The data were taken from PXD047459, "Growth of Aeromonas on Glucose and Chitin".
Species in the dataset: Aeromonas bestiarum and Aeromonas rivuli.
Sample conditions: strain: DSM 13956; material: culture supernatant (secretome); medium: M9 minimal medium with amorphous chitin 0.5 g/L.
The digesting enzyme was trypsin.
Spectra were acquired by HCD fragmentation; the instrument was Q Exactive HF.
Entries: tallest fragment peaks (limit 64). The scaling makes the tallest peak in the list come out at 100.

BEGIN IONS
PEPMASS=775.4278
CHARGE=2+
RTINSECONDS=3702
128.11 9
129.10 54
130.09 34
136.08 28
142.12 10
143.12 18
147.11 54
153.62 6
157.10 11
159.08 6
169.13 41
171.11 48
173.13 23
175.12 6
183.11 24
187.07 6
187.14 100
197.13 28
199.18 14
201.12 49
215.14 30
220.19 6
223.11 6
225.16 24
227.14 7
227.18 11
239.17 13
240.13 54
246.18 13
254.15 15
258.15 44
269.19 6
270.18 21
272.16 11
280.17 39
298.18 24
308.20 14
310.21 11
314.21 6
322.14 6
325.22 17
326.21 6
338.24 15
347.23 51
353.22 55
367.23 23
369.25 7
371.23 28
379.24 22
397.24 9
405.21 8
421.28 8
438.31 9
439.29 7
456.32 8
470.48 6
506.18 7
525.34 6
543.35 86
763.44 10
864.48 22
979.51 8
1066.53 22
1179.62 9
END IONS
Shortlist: {"LGVTLSDTGYPVTVK": "99%"}
Calculated mass: 1548.8399 Da; Precursor mass error: +0.7 ppm; Share of listed intensity explained: 54%; Backbone bonds with an ion: 11 of 14; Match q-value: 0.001; Precursor neutral mass: 1548.841 Da
Annotated peaks:
mz,ion
129.10,y1-18
130.09,y1-17
136.08,immonium Y
143.12,a2
147.11,y1
171.11,b2
240.13,int. GVT-18
246.18,y2
258.15,int. GVT
270.18,b3
280.17,int. PVT-18
298.18,int. PVT
314.21,int. VTL
322.14,int. TGY
347.23,y3
353.22,b4-18
371.23,b4
397.24,int. PVTV
525.34,y5-18
543.35,y5
763.44,y7
864.48,y8
979.51,y9
1066.53,y10
1179.62,y11